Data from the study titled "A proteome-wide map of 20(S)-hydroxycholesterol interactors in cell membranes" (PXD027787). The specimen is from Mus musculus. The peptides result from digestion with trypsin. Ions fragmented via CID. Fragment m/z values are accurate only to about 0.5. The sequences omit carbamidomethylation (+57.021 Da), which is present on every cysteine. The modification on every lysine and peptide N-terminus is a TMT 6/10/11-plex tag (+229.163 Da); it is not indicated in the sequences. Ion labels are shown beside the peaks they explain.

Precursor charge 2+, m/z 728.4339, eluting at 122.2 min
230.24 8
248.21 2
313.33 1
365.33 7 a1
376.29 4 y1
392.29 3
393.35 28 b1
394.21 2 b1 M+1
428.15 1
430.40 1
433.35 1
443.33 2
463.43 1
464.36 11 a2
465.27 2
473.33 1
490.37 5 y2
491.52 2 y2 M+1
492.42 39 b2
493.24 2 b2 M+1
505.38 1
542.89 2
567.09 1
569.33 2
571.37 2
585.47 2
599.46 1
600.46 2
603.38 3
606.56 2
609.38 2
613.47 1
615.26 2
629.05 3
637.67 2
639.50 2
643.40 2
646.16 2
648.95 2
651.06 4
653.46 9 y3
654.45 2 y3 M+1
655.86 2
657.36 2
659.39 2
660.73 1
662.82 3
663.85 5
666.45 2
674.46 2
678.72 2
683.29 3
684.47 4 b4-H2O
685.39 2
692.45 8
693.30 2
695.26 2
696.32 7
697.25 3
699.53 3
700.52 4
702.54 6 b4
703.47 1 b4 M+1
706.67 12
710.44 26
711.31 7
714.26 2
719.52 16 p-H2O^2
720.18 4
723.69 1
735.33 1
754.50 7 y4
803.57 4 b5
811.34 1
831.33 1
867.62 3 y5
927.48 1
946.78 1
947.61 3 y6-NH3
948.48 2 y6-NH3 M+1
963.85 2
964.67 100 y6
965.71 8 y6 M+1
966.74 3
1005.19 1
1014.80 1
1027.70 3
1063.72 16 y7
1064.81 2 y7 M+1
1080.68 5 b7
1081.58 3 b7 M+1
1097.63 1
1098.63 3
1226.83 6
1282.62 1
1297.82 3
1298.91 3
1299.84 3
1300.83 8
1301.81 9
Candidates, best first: {"YVPLTYNK": "high"}
Modified residues: only the fixed ones | Chemical formula: C64[13C]8H112N12[15N]2O17 | Precursor mass error: -0.4 ppm | Explained intensity: 56% | Cleavages seen: 7 of 7